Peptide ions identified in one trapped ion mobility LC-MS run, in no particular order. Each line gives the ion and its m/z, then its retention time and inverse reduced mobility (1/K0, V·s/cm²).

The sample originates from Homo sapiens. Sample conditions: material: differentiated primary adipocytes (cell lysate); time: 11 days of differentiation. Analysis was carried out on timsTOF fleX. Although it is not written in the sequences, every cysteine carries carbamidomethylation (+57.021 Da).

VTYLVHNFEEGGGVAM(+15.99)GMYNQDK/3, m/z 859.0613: 38.9 min, 1/K0 1.068
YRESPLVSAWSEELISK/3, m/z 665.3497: 56.5 min, 1/K0 0.833